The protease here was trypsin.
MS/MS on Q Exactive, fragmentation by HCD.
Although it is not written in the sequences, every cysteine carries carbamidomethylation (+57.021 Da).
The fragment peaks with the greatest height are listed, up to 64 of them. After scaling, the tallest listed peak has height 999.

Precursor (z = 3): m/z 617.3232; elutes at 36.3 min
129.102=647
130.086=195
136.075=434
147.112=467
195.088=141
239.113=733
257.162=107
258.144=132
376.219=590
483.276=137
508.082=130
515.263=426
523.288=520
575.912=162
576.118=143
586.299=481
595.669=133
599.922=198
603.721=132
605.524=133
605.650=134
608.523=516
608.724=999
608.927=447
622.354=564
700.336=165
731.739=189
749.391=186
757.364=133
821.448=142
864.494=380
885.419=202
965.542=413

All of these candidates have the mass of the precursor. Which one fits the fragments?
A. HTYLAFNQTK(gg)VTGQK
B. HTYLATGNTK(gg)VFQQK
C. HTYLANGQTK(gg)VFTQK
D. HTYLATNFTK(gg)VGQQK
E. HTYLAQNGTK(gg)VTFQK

C; HTYLANGQTK(gg)VFTQK.

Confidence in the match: confident, 99%
Assignments: 239.113 = b2, 129.102 = y1-H2O, 376.219 = y3, 622.354 = y5, 523.288 = y4, 586.299 = b5, 147.112 = y1, 136.075 = immonium Y, 515.263 = b4, 965.542 = y7, 864.494 = y6, 885.419 = b8, 130.086 = y1-NH3, 700.336 = b6, 483.276 = y7++, 757.364 = b7, 258.144 = y2-NH3, 257.162 = y2-H2O